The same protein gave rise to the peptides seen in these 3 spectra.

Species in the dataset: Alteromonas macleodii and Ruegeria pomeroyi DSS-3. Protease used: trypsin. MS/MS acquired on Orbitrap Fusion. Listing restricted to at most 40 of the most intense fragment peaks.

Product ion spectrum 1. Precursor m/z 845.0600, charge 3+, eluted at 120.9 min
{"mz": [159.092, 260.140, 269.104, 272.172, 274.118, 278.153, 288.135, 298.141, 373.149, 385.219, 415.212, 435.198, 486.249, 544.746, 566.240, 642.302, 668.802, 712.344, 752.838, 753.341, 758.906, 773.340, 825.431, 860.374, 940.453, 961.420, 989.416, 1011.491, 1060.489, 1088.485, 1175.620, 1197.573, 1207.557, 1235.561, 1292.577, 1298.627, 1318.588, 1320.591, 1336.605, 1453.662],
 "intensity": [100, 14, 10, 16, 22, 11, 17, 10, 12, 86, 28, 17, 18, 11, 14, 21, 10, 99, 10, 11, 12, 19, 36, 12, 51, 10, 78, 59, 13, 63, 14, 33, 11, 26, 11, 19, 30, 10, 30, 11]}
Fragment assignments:
  159.092 imm(W)
  260.140 internal TW-CO
  269.104 internal HM
  278.153 y(2)
  288.135 internal TW
  298.141 internal PEA
  373.149 internal WAD
  385.219 b(3)
  415.212 y(3)
  435.198 internal PEAH
  486.249 y(4)
  544.746 b(9)++
  566.240 internal PEAHM
  642.302 b(5)
  668.802 b(11)++
  712.344 y(6)
  752.838 b(12)-H2O++
  753.341 b(12)-H2O++ isotope
  773.340 b(6)
  825.431 y(7)
  860.374 b(7)
  940.453 y(8)
  961.420 a(8)
  989.416 b(8)
  1011.491 y(9)
  1060.489 a(9)
  1088.485 b(9)
  1197.573 y(10)
  1207.557 a(10)
  1235.561 b(10)
  1298.627 y(11)
  1318.588 b(11)-H2O
  1336.605 b(11)
Candidate peptides: {"RLDPC[Carbamidomethyl]MSEVFTWADLPEAHMK": "very strong"}

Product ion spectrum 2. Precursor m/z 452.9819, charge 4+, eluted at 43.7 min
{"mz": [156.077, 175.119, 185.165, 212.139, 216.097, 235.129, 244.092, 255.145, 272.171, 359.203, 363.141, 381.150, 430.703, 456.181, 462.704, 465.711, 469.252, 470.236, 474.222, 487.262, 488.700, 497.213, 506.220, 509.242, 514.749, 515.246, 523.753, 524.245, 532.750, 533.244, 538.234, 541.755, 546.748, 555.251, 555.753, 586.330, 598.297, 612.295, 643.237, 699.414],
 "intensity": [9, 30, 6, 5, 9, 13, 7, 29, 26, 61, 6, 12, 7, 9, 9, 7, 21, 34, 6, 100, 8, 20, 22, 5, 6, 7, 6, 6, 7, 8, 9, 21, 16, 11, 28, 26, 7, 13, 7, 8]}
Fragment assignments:
  175.119 y(1)
  216.097 a(2)
  235.129 y(4)-H2O++
  244.092 b(2)
  255.145 y(2)-NH3
  272.171 y(2)
  359.203 y(3)
  363.141 b(3)-H2O
  381.150 b(3)
  462.704 b(8)++
  469.252 y(4)-H2O
  470.236 y(4)-NH3
  487.262 y(4)
  497.213 b(9)-H2O++
  506.220 b(9)++
  509.242 b(4)
  546.748 b(10)-H2O++
  555.753 b(10)++
  586.330 y(5)
  612.295 b(11)++
  699.414 y(6)
Candidate peptides: {"NEHKPGNM[Oxidation]SVLVQSPR": "very strong"}

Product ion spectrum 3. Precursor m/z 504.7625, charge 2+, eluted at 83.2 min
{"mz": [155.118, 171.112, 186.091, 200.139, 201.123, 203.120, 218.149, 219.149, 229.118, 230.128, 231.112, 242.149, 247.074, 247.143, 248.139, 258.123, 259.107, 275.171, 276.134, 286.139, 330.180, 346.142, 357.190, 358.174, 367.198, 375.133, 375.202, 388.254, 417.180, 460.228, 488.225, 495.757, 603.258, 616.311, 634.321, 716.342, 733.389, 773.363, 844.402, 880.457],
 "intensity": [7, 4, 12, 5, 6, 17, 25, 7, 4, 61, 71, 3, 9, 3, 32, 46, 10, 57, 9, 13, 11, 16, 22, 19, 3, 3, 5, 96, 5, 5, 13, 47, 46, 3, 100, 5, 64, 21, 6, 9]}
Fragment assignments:
  171.112 internal LG
  200.139 y(2)-H2O
  201.123 y(2)-NH3
  218.149 y(2)
  219.149 internal FV-CO
  229.118 internal DL
  242.149 internal LGA
  247.074 internal MD
  247.143 internal FV
  248.139 a(2)
  258.123 b(2)-H2O
  259.107 b(2)-NH3
  275.171 y(3)
  276.134 b(2)
  286.139 internal DLG
  346.142 internal VMD
  357.190 b(3)-H2O
  358.174 b(3)-NH3
  367.198 y(7)++
  375.202 b(3)
  388.254 y(4)
  417.180 internal MDLG
  495.757 precursor-H2O++
  603.258 b(5)-H2O
  616.311 y(6)-H2O
  634.321 y(6)
  716.342 b(6)-H2O
  733.389 y(7)
  773.363 b(7)-H2O
  844.402 b(8)-H2O
  880.457 y(8)
Candidate peptides: {"QFVMDLGAK": "very strong"}

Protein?
Crotonyl-CoA reductase (ccrA, Q5LXF6, Ruegeria pomeroyi).

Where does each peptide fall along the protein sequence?
QFVMDLGAK (249-257), RLDPCMSEVFTWADLPEAHMK (375-395), NEHKPGNMSVLVQSPR (399-414).

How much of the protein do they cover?
Covered: 46 of 428 residues = 11%.